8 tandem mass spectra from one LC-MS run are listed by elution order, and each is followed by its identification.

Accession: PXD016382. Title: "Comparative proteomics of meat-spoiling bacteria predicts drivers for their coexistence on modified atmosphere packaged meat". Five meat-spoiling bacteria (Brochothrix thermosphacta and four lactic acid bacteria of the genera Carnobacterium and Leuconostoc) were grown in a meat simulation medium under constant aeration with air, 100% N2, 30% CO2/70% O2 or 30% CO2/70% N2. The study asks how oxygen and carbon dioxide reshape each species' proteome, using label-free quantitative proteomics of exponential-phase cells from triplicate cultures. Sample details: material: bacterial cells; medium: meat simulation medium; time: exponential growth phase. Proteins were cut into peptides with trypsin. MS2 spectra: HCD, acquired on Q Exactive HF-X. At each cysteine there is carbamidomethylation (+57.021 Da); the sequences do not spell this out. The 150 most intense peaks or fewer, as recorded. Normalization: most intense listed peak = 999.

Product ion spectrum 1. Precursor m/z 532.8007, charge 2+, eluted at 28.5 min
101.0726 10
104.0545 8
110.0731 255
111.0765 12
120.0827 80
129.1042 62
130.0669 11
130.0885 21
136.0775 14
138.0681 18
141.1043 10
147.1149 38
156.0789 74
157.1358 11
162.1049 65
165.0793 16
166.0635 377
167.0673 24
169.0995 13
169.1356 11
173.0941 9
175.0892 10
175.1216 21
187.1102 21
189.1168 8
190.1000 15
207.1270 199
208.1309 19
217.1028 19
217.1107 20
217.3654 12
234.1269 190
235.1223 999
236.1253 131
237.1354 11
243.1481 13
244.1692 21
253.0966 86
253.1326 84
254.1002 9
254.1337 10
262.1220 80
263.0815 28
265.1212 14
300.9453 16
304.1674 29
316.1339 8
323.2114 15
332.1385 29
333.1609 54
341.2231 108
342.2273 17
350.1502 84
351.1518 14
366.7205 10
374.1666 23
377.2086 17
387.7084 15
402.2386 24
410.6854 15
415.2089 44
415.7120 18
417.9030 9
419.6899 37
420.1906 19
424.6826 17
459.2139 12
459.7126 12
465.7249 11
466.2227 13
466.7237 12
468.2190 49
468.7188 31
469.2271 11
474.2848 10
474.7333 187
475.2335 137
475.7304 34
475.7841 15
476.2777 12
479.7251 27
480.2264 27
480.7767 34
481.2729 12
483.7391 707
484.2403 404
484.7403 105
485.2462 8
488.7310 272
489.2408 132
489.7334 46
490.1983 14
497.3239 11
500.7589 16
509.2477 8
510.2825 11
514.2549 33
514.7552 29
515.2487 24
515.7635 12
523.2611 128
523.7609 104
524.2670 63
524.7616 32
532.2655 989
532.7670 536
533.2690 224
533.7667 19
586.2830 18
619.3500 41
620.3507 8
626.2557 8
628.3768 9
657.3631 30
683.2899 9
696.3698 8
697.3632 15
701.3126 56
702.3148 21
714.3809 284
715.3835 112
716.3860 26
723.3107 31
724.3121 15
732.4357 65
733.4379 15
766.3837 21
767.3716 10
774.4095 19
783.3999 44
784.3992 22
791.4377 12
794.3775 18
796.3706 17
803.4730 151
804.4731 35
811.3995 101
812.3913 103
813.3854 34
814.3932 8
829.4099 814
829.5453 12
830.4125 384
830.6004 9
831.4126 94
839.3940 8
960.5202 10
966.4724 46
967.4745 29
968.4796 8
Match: NFAINKTEK, fairly confident
Assignments: [(120.0827, "imm F"), (129.1042, "y1-H2O+"), (130.0885, "y1-NH3+"), (147.1149, "y1+"), (234.1269, "a2+"), (262.1220, "b2+"), (316.1339, "b3-NH3+"), (333.1609, "b3+"), (366.7205, "y6++"), (377.2086, "y3+"), (402.2386, "y7++"), (619.3500, "y5+"), (620.3507, "y5+ iso1"), (732.4357, "y6+"), (733.4379, "y6+ iso1"), (803.4730, "y7+"), (804.4731, "y7+ iso1")]

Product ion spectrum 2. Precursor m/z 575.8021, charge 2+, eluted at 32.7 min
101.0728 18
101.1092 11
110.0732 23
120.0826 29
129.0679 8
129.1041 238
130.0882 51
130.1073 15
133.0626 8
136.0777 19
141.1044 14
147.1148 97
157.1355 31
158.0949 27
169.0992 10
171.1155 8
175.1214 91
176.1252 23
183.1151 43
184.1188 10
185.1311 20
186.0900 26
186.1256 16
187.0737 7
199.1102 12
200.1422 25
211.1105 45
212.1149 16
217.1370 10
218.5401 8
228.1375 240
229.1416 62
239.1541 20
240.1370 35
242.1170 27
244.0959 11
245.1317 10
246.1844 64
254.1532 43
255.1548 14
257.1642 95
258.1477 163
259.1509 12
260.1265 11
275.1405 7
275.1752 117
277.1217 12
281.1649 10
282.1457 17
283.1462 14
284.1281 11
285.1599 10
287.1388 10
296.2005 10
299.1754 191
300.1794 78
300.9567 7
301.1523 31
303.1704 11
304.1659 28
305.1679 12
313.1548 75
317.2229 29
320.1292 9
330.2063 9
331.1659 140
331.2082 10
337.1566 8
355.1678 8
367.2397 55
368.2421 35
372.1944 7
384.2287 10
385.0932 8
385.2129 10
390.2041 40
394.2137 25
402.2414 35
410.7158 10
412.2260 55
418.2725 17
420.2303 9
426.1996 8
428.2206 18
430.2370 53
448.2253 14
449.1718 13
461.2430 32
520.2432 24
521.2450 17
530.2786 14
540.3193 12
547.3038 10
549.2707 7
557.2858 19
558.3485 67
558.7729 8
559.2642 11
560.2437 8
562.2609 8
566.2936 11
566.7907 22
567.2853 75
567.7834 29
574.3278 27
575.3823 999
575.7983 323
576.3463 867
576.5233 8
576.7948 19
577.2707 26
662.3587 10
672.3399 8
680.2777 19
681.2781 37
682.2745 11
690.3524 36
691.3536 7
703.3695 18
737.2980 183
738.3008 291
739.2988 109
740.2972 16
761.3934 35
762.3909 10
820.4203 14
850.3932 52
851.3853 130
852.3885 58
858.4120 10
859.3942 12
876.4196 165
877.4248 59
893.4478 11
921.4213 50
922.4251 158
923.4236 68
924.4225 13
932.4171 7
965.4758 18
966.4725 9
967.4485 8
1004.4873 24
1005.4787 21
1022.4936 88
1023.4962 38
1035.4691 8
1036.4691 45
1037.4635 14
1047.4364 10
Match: KGDFELADQK, fairly confident
Assignments: [(101.0728, "imm Q"), (101.1092, "a1+"), (120.0826, "imm F"), (129.1041, "y1-H2O+"), (130.0882, "y1-NH3+"), (130.1073, "y1-H2O+ iso1"), (147.1148, "y1+"), (169.0992, "b2-NH3+"), (186.1256, "b2+"), (257.1642, "y2-H2O+"), (258.1477, "y2-NH3+"), (259.1509, "y2-NH3+ iso1"), (275.1752, "y2+"), (284.1281, "b3-NH3+"), (301.1523, "b3+"), (320.1292, "internal GDF"), (372.1944, "y3-H2O+"), (390.2041, "y3+"), (420.2303, "a4+"), (428.2206, "internal LADQ"), (448.2253, "b4+"), (449.1718, "internal GDFE"), (461.2430, "y4+"), (559.2642, "b5-H2O+"), (560.2437, "b5-NH3+"), (566.7907, "precursor-H2O++"), (567.2853, "precursor-NH3++"), (567.7834, "precursor-NH3++ iso1"), (575.7983, "precursor++"), (662.3587, "a6+"), (672.3399, "b6-H2O+"), (690.3524, "b6+"), (691.3536, "b6+ iso1"), (703.3695, "y6+"), (761.3934, "b7+"), (762.3909, "b7+ iso1"), (858.4120, "b8-H2O+"), (859.3942, "b8-NH3+"), (876.4196, "b8+"), (877.4248, "b8+ iso1"), (965.4758, "y8+"), (966.4725, "y8+ iso1"), (1004.4873, "b9+"), (1022.4936, "y9+"), (1023.4962, "y9+ iso1")]
Probably mixed in: LNALGCSEER/2 at m/z 574.78, with y1+ 175.1214, b2+ 228.1375, b3+ 299.1754, y2+ 304.1659, y4+ 520.2432, y5+ 680.2777, y6+ 737.2980, y8+ 921.4213, y9+ 1035.4691

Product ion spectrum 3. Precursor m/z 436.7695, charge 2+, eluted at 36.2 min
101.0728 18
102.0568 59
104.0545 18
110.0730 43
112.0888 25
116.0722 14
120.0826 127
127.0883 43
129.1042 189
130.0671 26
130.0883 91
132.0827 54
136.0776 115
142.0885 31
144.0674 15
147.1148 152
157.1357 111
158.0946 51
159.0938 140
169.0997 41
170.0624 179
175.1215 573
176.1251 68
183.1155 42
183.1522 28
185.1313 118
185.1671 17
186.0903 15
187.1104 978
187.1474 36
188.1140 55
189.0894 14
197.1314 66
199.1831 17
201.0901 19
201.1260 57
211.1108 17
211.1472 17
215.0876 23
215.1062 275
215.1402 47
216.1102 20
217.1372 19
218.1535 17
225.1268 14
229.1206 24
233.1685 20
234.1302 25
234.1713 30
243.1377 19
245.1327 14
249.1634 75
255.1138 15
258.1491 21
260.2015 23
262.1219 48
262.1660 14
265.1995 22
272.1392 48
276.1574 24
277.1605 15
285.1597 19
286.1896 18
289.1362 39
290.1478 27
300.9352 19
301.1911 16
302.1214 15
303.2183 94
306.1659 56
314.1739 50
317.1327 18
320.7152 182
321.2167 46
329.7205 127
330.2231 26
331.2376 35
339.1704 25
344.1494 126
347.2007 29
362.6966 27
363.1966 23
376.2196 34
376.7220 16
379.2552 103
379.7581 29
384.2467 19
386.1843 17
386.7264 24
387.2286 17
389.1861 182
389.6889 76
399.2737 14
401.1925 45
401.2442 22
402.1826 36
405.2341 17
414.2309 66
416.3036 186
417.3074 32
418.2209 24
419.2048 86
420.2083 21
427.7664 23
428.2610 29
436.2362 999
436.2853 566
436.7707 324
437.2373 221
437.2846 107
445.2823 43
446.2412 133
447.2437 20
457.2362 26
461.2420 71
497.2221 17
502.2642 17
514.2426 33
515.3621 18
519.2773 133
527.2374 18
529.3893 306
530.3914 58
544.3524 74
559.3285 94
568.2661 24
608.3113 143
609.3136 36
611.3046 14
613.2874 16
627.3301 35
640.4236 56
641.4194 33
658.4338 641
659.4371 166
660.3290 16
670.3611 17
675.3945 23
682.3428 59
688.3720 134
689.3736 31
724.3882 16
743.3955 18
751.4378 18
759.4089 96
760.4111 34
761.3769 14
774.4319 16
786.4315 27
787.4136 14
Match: DVELLKR, confident
Assignments: [(102.0568, "imm E"), (112.0888, "imm R-NH3"), (158.0946, "y1-NH3+"), (175.1215, "y1+"), (176.1251, "y1+ iso1"), (187.1104, "a2+"), (188.1140, "a2+ iso1"), (201.1260, "internal VE-CO"), (211.1108, "internal VE-H2O"), (215.1062, "b2+"), (215.1402, "internal EL-CO"), (216.1102, "b2+ iso1"), (225.1268, "internal EL-H2O"), (229.1206, "internal VE"), (243.1377, "internal EL"), (265.1995, "y4++"), (286.1896, "y2-NH3+"), (303.2183, "y2+"), (320.7152, "y5-H2O++"), (321.2167, "y5-H2O++ iso1"), (329.7205, "y5++"), (330.2231, "y5++ iso1"), (344.1494, "b3+"), (379.2552, "y6++"), (379.7581, "y6++ iso1"), (399.2737, "y3-NH3+"), (416.3036, "y3+"), (417.3074, "y3+ iso1"), (427.7664, "precursor-H2O++"), (428.2610, "precursor-NH3++"), (436.7707, "precursor++"), (457.2362, "b4+"), (529.3893, "y4+"), (530.3914, "y4+ iso1"), (640.4236, "y5-H2O+"), (658.4338, "y5+"), (659.4371, "y5+ iso1")]
Probably mixed in: LAEIGVDR/2 at m/z 436.75, with b2+ 185.1313, y2+ 290.1478, b3+ 314.1739, y4+ 446.2412, y5+ 559.3285, y6+ 688.3720, y7+ 759.4089

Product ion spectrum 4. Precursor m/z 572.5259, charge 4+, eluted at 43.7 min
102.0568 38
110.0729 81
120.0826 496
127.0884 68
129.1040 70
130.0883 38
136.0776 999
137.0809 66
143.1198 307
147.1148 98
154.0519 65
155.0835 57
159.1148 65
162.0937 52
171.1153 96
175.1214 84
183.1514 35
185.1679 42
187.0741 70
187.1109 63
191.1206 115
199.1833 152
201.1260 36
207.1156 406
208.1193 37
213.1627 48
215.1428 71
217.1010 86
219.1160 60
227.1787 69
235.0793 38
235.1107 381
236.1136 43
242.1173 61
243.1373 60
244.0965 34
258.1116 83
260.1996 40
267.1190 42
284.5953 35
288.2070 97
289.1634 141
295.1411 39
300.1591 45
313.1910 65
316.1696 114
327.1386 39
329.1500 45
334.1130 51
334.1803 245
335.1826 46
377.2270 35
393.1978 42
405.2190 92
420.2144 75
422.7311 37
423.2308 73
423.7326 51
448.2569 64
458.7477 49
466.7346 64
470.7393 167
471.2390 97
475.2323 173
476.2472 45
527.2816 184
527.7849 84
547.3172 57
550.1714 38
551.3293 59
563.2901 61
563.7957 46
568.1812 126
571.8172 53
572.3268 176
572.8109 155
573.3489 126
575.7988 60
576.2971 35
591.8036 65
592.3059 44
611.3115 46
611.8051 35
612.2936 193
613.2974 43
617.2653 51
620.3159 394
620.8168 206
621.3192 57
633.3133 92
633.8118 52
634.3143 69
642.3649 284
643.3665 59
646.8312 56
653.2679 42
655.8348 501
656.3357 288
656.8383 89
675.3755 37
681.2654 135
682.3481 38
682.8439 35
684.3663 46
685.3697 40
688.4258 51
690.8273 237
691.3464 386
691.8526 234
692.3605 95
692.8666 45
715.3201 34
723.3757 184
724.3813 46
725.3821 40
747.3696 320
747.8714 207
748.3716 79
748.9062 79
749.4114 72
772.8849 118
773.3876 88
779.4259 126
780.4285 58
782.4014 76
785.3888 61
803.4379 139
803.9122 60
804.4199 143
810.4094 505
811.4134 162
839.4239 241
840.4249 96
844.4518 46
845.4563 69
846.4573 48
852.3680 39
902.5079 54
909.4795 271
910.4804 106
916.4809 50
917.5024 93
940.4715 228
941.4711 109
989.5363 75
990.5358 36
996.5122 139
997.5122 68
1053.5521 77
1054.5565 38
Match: SM[+15.9949]ADM[+15.9949]IIIDDYAHHPQEIR, confident
Assignments: [(102.0568, "imm E"), (110.0729, "imm H"), (136.0776, "imm Y"), (137.0809, "imm Y iso1"), (175.1214, "y1+"), (235.0793, "b2+"), (242.1173, "b3-CH4SO+"), (288.2070, "y2+"), (334.1130, "internal M[+15.9949]AD"), (458.7477, "y7++"), (550.1714, "b5-H2O+"), (568.1812, "b5+"), (575.7988, "y9++"), (576.2971, "y9++ iso1"), (617.2653, "b6-CH4SO+"), (633.3133, "y10++"), (633.8118, "y10++ iso1"), (634.3143, "y10++ iso2"), (642.3649, "y5+"), (643.3665, "y5+ iso1"), (653.2679, "a6+"), (681.2654, "b6+"), (690.8273, "y11++"), (747.3696, "y12++"), (747.8714, "y12++ iso1"), (748.3716, "y12++ iso2"), (779.4259, "y6+"), (780.4285, "y6+ iso1"), (803.9122, "y13++"), (916.4809, "y7+")]
Probably mixed in: GLYAAGELTGGLHGENR/3 at m/z 572.30, with b2+ 171.1153, y2+ 289.1634, b3+ 334.1803, b4+ 405.2190, y4+ 475.2323, y5+ 612.2936, y6+ 725.3821, y7+ 782.4014, y8+ 839.4239, y9+ 940.4715, y10+ 1053.5521

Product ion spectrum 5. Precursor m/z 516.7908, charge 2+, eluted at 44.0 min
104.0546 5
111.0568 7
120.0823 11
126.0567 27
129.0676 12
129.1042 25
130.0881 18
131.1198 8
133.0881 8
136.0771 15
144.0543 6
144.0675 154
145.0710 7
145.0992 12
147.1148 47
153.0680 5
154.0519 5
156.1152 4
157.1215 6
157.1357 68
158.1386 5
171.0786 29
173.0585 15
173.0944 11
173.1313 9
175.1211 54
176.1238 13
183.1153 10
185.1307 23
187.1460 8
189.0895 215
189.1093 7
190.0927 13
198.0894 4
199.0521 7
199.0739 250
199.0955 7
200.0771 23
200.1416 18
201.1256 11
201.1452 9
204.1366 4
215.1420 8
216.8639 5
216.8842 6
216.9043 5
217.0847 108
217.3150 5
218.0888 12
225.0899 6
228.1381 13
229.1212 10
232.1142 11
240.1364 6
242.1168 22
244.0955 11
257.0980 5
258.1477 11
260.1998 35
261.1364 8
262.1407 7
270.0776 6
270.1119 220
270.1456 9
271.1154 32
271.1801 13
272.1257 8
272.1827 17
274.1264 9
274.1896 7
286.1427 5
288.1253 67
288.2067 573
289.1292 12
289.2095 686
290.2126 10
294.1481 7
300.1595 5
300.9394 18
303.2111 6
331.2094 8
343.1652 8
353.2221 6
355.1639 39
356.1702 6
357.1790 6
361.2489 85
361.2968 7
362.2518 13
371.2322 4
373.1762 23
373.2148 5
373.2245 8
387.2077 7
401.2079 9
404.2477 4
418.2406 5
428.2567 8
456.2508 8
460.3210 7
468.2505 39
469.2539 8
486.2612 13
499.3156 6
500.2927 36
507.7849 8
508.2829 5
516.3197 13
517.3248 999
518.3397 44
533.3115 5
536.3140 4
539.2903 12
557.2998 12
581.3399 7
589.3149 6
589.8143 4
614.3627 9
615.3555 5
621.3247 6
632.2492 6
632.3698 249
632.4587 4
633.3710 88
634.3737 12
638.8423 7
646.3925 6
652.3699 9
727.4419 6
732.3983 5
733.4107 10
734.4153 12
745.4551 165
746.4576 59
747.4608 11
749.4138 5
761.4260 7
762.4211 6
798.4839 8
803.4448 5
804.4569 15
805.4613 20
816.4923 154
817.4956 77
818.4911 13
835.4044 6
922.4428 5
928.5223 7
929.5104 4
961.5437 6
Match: DTAIDGVTIK, confident
Assignments: [(129.1042, "y1-H2O+"), (130.0881, "y1-NH3+"), (145.0992, "internal TA-CO"), (147.1148, "y1+"), (157.1357, "internal AI-CO"), (158.1386, "internal AI-CO iso1"), (173.0585, "internal DG"), (173.0944, "internal TA"), (173.1313, "internal VT-CO"), (183.1153, "internal VT-H2O"), (185.1307, "internal AI"), (187.1460, "internal TI-CO"), (189.0895, "a2+"), (190.0927, "a2+ iso1"), (199.0739, "b2-H2O+"), (200.0771, "b2-H2O+ iso1"), (201.1256, "internal VT"), (215.1420, "internal TI"), (217.0847, "b2+"), (218.0888, "b2+ iso1"), (229.1212, "internal ID"), (240.1364, "internal GVT-H2O"), (258.1477, "internal GVT"), (260.1998, "y2+"), (270.1119, "b3-H2O+"), (271.1154, "b3-H2O+ iso1"), (272.1257, "internal DGV"), (286.1427, "internal IDG"), (288.1253, "b3+"), (289.1292, "b3+ iso1"), (300.1595, "internal AID"), (357.1790, "internal AIDG"), (361.2489, "y3+"), (362.2518, "y3+ iso1"), (371.2322, "internal GVTI"), (373.1762, "internal DGVT"), (373.2148, "a4+"), (401.2079, "b4+"), (460.3210, "y4+"), (507.7849, "precursor-H2O++"), (508.2829, "precursor-H2O++ iso1"), (614.3627, "y6-H2O+"), (632.3698, "y6+"), (633.3710, "y6+ iso1"), (634.3737, "y6+ iso2"), (727.4419, "y7-H2O+"), (745.4551, "y7+"), (746.4576, "y7+ iso1"), (747.4608, "y7+ iso2"), (798.4839, "y8-H2O+"), (816.4923, "y8+"), (817.4956, "y8+ iso1")]

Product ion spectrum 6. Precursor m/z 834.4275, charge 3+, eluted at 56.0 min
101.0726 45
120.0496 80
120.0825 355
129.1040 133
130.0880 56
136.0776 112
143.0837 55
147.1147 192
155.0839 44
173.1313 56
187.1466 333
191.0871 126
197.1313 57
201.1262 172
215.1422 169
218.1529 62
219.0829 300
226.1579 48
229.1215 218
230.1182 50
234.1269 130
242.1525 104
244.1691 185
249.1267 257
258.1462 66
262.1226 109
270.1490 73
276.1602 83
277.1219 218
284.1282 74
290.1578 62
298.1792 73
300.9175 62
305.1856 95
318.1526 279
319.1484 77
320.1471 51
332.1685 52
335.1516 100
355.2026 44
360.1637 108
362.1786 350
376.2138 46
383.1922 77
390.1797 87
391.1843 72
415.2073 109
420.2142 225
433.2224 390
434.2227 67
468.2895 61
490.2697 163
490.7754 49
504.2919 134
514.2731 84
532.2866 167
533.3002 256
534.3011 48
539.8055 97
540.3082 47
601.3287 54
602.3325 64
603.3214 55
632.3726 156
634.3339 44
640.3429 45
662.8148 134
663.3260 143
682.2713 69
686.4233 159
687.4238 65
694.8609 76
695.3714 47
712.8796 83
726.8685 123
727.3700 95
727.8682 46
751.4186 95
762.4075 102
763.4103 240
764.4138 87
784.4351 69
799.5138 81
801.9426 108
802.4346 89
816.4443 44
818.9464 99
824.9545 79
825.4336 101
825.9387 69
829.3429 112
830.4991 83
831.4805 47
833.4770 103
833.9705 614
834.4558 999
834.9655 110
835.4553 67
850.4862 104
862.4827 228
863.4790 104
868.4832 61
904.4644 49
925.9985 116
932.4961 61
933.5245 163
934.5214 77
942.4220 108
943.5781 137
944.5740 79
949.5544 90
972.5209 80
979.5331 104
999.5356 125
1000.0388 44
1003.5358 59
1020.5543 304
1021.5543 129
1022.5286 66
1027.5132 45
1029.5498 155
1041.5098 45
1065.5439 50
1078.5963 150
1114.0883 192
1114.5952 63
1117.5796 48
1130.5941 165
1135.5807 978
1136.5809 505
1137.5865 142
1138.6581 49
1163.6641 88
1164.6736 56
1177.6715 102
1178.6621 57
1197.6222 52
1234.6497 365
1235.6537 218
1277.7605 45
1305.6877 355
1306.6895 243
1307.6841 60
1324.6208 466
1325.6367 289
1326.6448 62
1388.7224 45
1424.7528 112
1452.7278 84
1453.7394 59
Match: VEPKPNTVNVVPGEVLFTMDCR, fairly confident
Assignments: [(120.0825, "imm F"), (201.1262, "a2+"), (229.1215, "b2+"), (298.1792, "a3+"), (335.1516, "y2+"), (490.2697, "b9++"), (490.7754, "b9++ iso1"), (539.8055, "b10++"), (540.3082, "b10++ iso1"), (662.8148, "y11++"), (682.2713, "y5+"), (829.3429, "y6+"), (942.4220, "y7+"), (979.5331, "b9+"), (1041.5098, "y8+"), (1078.5963, "b10+"), (1177.6715, "b11+"), (1324.6208, "y11+")]

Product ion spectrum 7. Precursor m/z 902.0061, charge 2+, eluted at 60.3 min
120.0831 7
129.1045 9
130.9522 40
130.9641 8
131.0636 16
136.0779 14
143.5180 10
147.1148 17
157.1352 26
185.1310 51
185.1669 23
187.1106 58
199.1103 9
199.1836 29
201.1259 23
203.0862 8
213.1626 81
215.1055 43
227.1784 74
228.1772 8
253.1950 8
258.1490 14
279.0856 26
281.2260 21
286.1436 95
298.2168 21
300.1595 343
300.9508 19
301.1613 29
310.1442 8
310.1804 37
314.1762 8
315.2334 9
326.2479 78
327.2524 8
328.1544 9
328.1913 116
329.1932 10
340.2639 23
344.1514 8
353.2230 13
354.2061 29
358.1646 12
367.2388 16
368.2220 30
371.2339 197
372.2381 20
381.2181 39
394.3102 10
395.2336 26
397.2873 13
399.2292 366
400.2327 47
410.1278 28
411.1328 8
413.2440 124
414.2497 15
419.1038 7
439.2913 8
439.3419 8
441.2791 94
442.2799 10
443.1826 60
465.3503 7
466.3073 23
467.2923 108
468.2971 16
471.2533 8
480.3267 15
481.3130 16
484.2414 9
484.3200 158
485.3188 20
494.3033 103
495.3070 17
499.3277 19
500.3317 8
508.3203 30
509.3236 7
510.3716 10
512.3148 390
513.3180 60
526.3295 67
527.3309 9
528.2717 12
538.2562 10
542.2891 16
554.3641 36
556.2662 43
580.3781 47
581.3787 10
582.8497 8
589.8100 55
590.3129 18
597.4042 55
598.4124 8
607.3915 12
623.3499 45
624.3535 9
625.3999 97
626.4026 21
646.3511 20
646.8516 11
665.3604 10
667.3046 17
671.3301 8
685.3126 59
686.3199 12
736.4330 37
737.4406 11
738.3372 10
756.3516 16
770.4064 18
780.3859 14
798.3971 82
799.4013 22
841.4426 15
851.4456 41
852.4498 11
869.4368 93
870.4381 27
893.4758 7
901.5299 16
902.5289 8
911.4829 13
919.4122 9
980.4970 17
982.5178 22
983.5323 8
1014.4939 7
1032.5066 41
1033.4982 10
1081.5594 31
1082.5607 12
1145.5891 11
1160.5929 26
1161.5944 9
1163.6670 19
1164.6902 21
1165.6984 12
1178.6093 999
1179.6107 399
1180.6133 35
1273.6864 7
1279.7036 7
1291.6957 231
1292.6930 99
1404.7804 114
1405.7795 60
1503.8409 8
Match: LADVLLPTEDIELAYK, confident
Assignments: [(129.1045, "y1-H2O+"), (136.0779, "imm Y"), (147.1148, "y1+"), (157.1352, "a2+"), (185.1310, "b2+"), (185.1669, "internal VL-CO"), (187.1106, "internal DV-CO"), (199.1103, "internal PT"), (199.1836, "internal LL-CO"), (213.1626, "internal VL"), (215.1055, "internal DV"), (227.1784, "internal LL"), (286.1436, "internal ADV"), (300.1595, "b3+"), (301.1613, "b3+ iso1"), (310.1442, "internal PTE-H2O"), (310.1804, "y2+"), (314.1762, "internal ELA"), (326.2479, "internal VLL"), (327.2524, "internal VLL iso1"), (328.1544, "internal PTE"), (328.1913, "internal DVL"), (329.1932, "internal DVL iso1"), (358.1646, "internal EDI"), (371.2339, "a4+"), (372.2381, "a4+ iso1"), (381.2181, "y3+"), (399.2292, "b4+"), (400.2327, "b4+ iso1"), (441.2791, "internal DVLL"), (442.2799, "internal DVLL iso1"), (443.1826, "internal PTED"), (471.2533, "internal DIEL"), (484.3200, "a5+"), (485.3188, "a5+ iso1"), (494.3033, "y4+"), (495.3070, "y4+ iso1"), (512.3148, "b5+"), (513.3180, "b5+ iso1"), (556.2662, "internal PTEDI"), (589.8100, "y10++"), (590.3129, "y10++ iso1"), (597.4042, "a6+"), (598.4124, "a6+ iso1"), (607.3915, "b6-H2O+"), (623.3499, "y5+"), (624.3535, "y5+ iso1"), (625.3999, "b6+"), (626.4026, "b6+ iso1"), (646.3511, "y11++"), (646.8516, "y11++ iso1"), (685.3126, "internal PTEDIE"), (686.3199, "internal PTEDIE iso1"), (736.4330, "y6+"), (737.4406, "y6+ iso1"), (1081.5594, "y9+"), (1082.5607, "y9+ iso1"), (1160.5929, "y10-H2O+"), (1161.5944, "y10-H2O+ iso1"), (1178.6093, "y10+"), (1179.6107, "y10+ iso1"), (1180.6133, "y10+ iso2"), (1273.6864, "y11-H2O+"), (1291.6957, "y11+"), (1292.6930, "y11+ iso1"), (1404.7804, "y12+"), (1405.7795, "y12+ iso1"), (1503.8409, "y13+")]

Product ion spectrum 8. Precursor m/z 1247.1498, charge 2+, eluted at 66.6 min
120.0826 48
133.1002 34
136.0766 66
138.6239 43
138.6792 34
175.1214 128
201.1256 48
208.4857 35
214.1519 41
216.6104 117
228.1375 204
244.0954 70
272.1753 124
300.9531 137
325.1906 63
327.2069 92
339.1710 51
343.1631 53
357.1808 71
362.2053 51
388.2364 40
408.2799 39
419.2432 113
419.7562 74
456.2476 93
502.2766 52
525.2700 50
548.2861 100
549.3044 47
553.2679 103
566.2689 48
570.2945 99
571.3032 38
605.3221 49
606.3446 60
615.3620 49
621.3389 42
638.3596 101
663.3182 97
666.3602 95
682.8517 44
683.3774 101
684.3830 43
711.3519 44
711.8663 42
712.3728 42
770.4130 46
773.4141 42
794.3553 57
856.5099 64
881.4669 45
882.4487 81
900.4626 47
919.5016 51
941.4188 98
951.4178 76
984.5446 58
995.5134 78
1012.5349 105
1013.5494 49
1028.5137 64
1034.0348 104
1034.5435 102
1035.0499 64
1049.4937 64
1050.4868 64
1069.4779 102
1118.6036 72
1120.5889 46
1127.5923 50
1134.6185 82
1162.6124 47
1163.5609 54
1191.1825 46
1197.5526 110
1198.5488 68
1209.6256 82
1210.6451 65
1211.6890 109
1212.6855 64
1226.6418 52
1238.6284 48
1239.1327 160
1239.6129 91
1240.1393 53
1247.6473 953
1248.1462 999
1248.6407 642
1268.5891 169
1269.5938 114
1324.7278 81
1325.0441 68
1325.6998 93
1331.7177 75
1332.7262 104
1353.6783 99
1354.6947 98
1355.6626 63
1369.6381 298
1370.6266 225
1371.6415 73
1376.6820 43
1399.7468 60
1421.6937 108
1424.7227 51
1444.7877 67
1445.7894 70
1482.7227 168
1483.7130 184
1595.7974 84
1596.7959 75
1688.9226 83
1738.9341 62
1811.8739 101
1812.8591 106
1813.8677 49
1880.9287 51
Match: SGYGYEVGHVLNVFDQILNVNR, fairly confident
Assignments: [(120.0826, "imm F"), (136.0766, "imm Y"), (175.1214, "y1+"), (388.2364, "y3+"), (502.2766, "y4+"), (615.3620, "y5+"), (666.3602, "y11++"), (856.5099, "y7+"), (1049.4937, "b10+"), (1118.6036, "y9+"), (1238.6284, "precursor-NH3++"), (1331.7177, "y11+"), (1332.7262, "y11+ iso1"), (1444.7877, "y12+"), (1445.7894, "y12+ iso1")]